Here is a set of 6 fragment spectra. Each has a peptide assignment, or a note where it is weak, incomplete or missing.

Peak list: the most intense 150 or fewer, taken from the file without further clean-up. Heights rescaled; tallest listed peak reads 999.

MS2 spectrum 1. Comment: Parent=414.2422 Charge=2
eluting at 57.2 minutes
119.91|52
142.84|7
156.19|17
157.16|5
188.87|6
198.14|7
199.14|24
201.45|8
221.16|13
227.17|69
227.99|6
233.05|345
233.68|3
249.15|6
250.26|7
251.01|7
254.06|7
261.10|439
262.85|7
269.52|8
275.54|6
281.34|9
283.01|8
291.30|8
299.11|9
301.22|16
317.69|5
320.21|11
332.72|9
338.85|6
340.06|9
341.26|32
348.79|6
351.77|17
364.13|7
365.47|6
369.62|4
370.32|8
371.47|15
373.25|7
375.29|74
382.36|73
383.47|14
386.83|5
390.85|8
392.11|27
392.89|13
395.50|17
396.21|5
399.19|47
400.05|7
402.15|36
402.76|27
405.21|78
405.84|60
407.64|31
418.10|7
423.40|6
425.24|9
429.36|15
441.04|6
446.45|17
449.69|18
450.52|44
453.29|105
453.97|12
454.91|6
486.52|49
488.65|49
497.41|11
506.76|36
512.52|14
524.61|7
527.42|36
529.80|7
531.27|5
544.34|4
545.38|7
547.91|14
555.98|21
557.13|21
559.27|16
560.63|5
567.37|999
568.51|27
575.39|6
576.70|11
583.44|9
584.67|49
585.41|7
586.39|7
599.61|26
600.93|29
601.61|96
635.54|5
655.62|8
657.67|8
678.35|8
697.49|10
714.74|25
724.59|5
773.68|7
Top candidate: LFNAIIH
Match confidence: confident, 99%
Molecular formula: C40H62N10O9
Intensity explained: 59%
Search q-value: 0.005
Residues the ladder does not order: L1-F2, I5-H7
Assignments: 227.17 is y(4)^2, 233.05 is a(2), 261.10 is b(2), 375.29 is b(3), 382.36 is y(3), 383.47 is y(3) iso1, 453.29 is y(4), 567.37 is y(5), 568.51 is y(5) iso1

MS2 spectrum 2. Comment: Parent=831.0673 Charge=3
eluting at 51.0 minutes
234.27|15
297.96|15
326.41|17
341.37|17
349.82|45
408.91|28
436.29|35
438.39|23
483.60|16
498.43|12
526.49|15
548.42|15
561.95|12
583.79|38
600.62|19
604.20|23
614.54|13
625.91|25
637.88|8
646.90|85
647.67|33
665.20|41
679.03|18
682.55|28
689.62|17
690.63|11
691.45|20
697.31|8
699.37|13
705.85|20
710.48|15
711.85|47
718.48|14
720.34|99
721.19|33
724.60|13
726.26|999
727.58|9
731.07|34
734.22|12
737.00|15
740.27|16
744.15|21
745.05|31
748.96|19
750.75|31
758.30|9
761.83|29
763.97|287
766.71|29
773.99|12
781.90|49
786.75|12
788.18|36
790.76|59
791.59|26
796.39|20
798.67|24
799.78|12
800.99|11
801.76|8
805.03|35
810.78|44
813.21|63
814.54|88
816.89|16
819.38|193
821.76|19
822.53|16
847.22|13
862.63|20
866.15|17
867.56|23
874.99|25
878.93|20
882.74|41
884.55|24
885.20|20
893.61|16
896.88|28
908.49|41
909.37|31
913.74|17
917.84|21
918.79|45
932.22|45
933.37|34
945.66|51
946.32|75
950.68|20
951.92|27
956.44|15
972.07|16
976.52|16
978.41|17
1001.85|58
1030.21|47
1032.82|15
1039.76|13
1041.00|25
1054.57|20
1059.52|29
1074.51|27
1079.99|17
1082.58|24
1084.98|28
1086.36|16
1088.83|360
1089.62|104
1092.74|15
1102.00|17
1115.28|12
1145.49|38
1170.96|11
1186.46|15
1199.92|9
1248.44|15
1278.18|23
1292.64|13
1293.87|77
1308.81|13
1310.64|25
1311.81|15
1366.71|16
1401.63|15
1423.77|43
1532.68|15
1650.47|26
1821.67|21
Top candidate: TTLPQDC[+71.0371]SNPAPLSSPLN[+0.9840]GVHDR
Match confidence: probable, 85%
Source protein: Beta-galactosidase (GLB1, P16278)
Assignments: 349.82 is y(6)^2, 646.90 is y(12)^2, 682.55 is y(13)^2, 720.34 is y(20)-H2O^3 or y(20)-NH3^3, 726.26 is y(20)^3, 731.07 is y(14)^2, 763.97 is y(21)^3, 788.18 is y(15)^2, 908.49 is y(8), 909.37 is y(8) iso1, 1082.58 is y(10), 1088.83 is y(20)^2

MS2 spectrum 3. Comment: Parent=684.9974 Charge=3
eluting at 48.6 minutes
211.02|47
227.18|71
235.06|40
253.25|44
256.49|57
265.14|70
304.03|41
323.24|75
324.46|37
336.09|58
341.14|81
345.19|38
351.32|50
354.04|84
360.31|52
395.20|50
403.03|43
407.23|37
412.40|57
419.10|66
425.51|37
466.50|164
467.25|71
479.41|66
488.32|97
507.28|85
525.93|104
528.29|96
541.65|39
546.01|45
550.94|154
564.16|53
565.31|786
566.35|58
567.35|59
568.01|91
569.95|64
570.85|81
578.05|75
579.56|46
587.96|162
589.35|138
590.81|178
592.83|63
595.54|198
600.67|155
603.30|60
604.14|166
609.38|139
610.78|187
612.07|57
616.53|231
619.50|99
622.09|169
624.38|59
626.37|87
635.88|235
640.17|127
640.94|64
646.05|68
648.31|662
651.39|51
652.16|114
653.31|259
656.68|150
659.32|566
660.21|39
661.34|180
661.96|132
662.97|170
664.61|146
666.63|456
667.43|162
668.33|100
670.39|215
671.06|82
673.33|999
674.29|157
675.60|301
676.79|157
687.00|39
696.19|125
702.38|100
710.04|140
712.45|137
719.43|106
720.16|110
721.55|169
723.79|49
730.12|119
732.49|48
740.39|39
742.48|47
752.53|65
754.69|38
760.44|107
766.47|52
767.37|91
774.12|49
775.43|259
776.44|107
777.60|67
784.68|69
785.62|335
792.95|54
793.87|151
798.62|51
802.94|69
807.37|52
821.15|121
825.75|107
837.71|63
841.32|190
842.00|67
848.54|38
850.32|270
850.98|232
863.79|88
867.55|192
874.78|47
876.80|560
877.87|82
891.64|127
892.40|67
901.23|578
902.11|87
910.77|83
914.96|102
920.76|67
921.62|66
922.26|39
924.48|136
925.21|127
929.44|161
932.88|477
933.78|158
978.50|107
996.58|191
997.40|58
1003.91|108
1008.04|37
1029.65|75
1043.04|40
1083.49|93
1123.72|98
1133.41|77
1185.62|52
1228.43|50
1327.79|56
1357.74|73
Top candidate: STLDSMVVSHGNETQLTPH
Match confidence: confident, 99%
Molecular formula: C85H137N25O32S
Intensity explained: 18%
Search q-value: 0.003
Source protein: Exophilin-5 (EXPH5, Q8NEV8)
Residues the ladder does not order: S1-T2, D4-S5, G11-N12, P18-H19
Assignments: 253.25 is y(2), 354.04 is y(3), 567.35 is y(10)^2, 610.78 is y(11)^2, 696.19 is y(6), 710.04 is y(13)^2, 730.12 is b(14)^2, 775.43 is y(14)^2, 793.87 is b(15)^2, 807.37 is y(7)-H2O, 850.32 is b(16)^2, 876.80 is y(16)^2, 901.23 is b(17)^2, 932.88 is y(17)^2, 996.58 is y(9), 997.40 is y(9) iso1, 1133.41 is y(10), 1228.43 is b(12), 1357.74 is b(13)

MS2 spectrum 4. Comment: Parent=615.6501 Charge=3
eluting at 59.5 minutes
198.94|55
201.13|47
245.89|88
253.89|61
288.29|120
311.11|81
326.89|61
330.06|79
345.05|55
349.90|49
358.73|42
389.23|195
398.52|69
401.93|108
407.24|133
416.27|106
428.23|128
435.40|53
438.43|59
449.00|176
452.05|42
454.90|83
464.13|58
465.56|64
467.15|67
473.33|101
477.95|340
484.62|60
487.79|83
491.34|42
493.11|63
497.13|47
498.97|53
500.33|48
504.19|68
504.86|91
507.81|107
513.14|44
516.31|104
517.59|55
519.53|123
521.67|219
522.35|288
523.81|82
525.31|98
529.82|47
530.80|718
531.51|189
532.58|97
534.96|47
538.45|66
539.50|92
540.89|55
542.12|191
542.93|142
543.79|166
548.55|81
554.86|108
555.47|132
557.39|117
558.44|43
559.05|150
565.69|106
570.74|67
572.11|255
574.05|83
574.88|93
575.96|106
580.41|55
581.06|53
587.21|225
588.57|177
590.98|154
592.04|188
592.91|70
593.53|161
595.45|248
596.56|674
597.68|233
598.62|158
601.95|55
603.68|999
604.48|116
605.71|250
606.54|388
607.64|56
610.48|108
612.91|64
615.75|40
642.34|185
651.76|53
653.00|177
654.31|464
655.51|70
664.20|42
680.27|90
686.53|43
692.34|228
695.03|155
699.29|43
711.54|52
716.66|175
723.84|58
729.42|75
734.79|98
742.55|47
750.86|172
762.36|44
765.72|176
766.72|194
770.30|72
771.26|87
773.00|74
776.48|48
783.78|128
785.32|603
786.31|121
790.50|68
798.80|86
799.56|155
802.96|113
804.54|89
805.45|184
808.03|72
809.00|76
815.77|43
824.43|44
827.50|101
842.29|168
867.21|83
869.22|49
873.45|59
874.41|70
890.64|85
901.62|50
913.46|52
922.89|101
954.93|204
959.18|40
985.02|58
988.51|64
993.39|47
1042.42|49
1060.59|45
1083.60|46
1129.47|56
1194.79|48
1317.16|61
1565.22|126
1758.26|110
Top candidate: TENPVIMGLSSQN[+0.9840]GQLR
Match confidence: probable, 95%
Molecular formula: C76H129N23O28S
Intensity explained: 24%
Source protein: Probable ATP-dependent RNA helicase DDX6 (DDX6, P26196)
Residues the ladder does not order: T1-E2, P4-V5, Q12-N13, L16-R17
Assignments: 288.29 is y(2), 345.05 is b(3), 416.27 is y(3), 473.33 is y(4), 477.95 is b(9)^2, 521.67 is b(10)^2 or y(10)-H2O^2, 530.80 is y(10)^2, 565.69 is b(11)^2, 596.56 is y(11)^2, 653.00 is y(12)^2, 654.31 is b(6), 655.51 is b(6) iso1, 699.29 is y(6)-NH3, 750.86 is y(14)^2, 785.32 is b(7), 786.31 is b(7) iso1, 808.03 is y(15)^2, 842.29 is b(8), 1060.59 is y(10), 1129.47 is b(11)

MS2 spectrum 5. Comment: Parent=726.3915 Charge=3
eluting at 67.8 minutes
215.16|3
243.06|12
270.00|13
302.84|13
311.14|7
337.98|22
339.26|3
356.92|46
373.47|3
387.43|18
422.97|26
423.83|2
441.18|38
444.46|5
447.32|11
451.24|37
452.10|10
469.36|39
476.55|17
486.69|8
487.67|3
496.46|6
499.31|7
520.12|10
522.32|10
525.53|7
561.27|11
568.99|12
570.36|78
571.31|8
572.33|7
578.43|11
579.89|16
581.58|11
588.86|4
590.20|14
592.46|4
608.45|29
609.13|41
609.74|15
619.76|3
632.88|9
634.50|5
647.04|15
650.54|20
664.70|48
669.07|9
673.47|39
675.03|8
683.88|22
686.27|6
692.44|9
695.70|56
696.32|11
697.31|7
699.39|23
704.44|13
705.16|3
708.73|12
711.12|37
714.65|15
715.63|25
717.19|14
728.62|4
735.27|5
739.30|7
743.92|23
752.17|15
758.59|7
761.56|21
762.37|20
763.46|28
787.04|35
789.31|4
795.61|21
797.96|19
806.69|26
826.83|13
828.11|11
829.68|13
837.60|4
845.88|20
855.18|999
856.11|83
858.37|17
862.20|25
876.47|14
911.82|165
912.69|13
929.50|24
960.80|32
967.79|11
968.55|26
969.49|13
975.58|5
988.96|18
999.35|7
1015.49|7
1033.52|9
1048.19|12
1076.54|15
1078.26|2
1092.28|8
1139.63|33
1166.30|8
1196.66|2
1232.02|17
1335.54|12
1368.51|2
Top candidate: ARALGTEVIQ[+0.9840]LFPEKGNM[+15.9949]GK with an M+1 precursor
Match confidence: possible, 45%
Other possibilities: ARALGTEVIQLFPEKGNM[+15.9949]GK with an M+2 precursor - unlikely, 35%
Either deamidation, or the instrument picked a heavier isotope.
Source protein: Apoptosis-inducing factor 1, mitochondrial (AIFM1, O95831)
Assignments (first sequence): 451.24 is b(5)-H2O, 452.10 is b(5)-H2O iso1, 469.36 is b(5), 570.36 is b(6), 571.31 is b(6) iso1, 911.82 is b(9), 912.69 is b(9) iso1

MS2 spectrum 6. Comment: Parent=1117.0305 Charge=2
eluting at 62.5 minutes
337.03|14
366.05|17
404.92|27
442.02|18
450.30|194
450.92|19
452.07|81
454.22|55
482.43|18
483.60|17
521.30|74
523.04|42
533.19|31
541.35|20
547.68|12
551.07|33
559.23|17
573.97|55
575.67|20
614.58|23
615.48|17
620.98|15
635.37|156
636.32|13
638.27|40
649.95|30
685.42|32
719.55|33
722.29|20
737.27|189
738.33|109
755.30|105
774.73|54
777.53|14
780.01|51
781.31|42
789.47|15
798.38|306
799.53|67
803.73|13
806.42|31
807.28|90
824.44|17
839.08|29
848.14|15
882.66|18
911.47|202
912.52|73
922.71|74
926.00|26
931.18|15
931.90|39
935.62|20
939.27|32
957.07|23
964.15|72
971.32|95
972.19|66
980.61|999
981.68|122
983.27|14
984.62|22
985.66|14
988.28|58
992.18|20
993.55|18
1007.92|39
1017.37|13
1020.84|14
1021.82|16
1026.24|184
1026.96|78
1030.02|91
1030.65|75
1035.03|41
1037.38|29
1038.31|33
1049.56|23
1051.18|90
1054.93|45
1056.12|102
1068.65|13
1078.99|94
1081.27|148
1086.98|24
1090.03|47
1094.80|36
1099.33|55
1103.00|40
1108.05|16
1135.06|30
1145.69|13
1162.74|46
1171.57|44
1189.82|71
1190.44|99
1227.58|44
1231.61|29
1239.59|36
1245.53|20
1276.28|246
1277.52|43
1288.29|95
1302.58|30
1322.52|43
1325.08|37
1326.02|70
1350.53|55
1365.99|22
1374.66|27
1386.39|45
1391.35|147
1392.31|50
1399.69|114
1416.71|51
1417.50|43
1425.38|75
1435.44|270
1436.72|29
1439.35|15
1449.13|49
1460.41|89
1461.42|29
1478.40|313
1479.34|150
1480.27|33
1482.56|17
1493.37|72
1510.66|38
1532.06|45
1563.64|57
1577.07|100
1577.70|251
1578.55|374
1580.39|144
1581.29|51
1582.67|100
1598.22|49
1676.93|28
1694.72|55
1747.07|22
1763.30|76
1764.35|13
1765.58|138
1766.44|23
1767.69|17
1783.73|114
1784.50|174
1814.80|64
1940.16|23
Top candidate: SSVPVSVVSDSYDIYNAC[+71.0371]EK
Match confidence: probable, 90%
Source protein: Nicotinamide phosphoribosyltransferase (NAMPT, P43490)
Assignments: 450.30 is y(3), 452.07 is b(5)-H2O, 521.30 is y(4), 635.37 is y(5), 636.32 is y(5) iso1, 638.27 is b(7)-H2O, 737.27 is b(8)-H2O, 738.33 is b(8)-H2O iso1, 755.30 is b(8), 798.38 is y(6), 799.53 is y(6) iso1, 911.47 is y(7), 912.52 is y(7) iso1, 939.27 is b(10)-H2O, 971.32 is y(17)-H2O^2, 980.61 is y(17)^2, 1026.24 is y(8), 1030.02 is y(18)^2, 1276.28 is y(10), 1322.52 is b(13), 1391.35 is y(11), 1392.31 is y(11) iso1, 1435.44 is b(14), 1460.41 is y(12)-H2O, 1478.40 is y(12), 1479.34 is y(12) iso1, 1577.70 is y(13), 1694.72 is b(16)-H2O, 1765.58 is b(17)-H2O, 1766.44 is b(17)-H2O iso1, 1783.73 is b(17)

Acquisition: Organism: Homo sapiens. The digest was prepared with trypsin. Spectra were acquired by CID fragmentation; the instrument was LTQ Orbitrap. MS2 resolution: low (0.5 m/z tolerance).